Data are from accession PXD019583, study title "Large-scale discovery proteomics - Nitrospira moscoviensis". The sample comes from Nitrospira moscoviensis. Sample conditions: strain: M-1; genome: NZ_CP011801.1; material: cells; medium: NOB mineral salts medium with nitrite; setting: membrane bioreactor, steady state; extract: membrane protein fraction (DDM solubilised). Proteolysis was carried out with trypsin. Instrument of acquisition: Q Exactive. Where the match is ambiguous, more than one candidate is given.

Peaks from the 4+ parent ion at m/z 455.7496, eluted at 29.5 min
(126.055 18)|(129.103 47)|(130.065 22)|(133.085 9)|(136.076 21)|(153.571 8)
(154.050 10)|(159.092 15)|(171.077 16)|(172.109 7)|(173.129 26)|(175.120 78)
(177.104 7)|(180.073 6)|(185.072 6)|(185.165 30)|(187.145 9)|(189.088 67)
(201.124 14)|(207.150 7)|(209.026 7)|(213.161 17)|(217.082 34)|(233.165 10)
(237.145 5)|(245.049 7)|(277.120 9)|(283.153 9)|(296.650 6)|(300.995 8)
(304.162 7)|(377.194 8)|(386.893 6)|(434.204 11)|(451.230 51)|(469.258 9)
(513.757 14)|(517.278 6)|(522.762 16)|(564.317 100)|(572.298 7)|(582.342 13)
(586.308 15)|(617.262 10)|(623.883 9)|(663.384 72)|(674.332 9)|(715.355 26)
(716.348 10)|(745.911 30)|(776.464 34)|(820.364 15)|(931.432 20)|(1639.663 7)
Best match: LSEEDRWKLVLFER (high)
Calculated monoisotopic mass: 1818.9628 Da
Bonds covered: 9 of 13
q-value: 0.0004
Organism: Nitrospira moscoviensis
Precursor neutral mass: 1818.969 Da
Marked peaks: {"y4+": 564.317, "y1+": 175.120, "y5+": 663.384, "SE-CO internal": 189.088, "y3+": 451.230, "SE internal": 217.082, "y6+": 776.464, "LV-CO internal": 185.165, "y11++": 745.911, "a2+": 173.129, "LV internal": 213.161, "b8++": 522.762, "DRWK internal": 586.308, "imm. W": 159.092, "b2+": 201.124, "b8-H2O++": 513.757, "y3-NH3+": 434.204, "y9++": 623.883, "FE internal": 277.120, "y2+": 304.162}